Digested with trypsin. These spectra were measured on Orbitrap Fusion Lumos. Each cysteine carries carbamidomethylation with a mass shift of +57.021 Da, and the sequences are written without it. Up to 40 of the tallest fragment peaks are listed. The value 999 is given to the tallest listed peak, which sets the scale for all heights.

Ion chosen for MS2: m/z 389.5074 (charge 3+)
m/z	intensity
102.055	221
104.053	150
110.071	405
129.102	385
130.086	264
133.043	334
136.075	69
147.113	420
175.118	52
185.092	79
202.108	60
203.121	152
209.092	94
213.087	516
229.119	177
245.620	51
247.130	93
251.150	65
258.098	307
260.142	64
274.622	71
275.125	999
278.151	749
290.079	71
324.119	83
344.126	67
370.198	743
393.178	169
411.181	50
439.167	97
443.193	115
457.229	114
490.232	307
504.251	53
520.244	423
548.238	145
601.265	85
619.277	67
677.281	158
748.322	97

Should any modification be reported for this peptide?
Negative.

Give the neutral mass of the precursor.
1165.500 Da = 3 × (m/z − 1.00728).

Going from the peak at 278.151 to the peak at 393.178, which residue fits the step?
Gap: 115.027 | Match: aspartate (D) | Residue mass: 115.027

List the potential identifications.
1. HHLCEPDMK | confident, 99%

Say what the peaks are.
* 275.125 = b2
* 278.151 = y2
* 370.198 = b3-H2O
* 213.087 = internal PD
* 520.244 = a4
* 147.113 = y1
* 110.071 = imm. H
* 129.102 = y1-H2O
* 133.043 = imm. C(cam)
* 490.232 = y4
* 130.086 = y1-NH3
* 102.055 = imm. E
* 393.178 = y3
* 677.281 = b5
* 104.053 = imm. M
* 548.238 = b4
* 247.130 = a2
* 601.265 = y5-H2O
* 185.092 = internal PD-CO
* 274.622 = b4^2+
* 290.079 = internal CE
* 344.126 = internal PDM
* 619.277 = y5
* 251.150 = internal HL
* 260.142 = y2-H2O
* 245.620 = y4^2+
* 411.181 = internal HLC

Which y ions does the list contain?
y1, y2, y3, y4 and y5.

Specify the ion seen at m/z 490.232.
At m/z 490.232: y4, corresponding to the last 4 residues (PDMK), charge 1+.